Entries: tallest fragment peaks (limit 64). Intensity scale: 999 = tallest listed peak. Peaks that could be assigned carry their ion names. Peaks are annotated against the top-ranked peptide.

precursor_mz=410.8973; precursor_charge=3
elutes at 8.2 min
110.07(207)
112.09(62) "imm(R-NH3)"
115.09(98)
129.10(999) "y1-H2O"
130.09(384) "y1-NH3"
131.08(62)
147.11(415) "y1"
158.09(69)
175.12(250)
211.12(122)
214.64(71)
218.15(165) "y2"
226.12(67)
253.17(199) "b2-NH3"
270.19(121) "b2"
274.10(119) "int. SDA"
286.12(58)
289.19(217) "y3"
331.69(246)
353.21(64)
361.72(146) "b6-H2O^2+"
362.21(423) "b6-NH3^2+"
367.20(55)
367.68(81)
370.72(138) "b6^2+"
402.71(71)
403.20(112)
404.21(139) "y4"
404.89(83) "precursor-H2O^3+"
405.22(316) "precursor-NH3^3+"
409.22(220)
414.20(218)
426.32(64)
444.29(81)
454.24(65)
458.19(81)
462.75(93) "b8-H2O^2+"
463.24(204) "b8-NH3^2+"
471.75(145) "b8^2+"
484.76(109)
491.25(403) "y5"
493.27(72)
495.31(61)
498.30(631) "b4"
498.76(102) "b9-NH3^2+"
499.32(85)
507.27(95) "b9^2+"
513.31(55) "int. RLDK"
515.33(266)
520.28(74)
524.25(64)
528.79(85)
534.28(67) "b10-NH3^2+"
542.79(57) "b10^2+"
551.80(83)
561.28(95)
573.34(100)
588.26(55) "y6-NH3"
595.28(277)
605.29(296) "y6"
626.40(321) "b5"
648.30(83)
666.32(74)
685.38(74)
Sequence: LRLDKNSDAAK 99%
Modified residues: none
Elemental formula: C51H91N17O18
Calculated mass: 1229.6728 Da
Error: -2.2 ppm
Bond coverage: 8 of 10
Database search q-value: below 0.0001
Protein: Tetratricopeptide repeat protein (Amuc_0965, B2UQR2)
Position in protein: 285-295
Protein's organism: Akkermansia muciniphila
Measured neutral mass: 1229.670 Da
Order taken from the database: L1-R2, L3-D4
Probably mixed in: ARADFSR, charge 2, m/z 411.72; its peaks: 175.12 y1 | 409.22 y3 | 524.25 y4 | 561.28 b5 | 595.28 y5 | 648.30 b6

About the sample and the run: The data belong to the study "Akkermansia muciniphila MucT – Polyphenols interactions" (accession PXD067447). The material is from Akkermansia muciniphila ATCC BAA-835. Digestion of the proteins employed trypsin. Spectra were acquired by HCD fragmentation; the instrument was Orbitrap Exploris 480.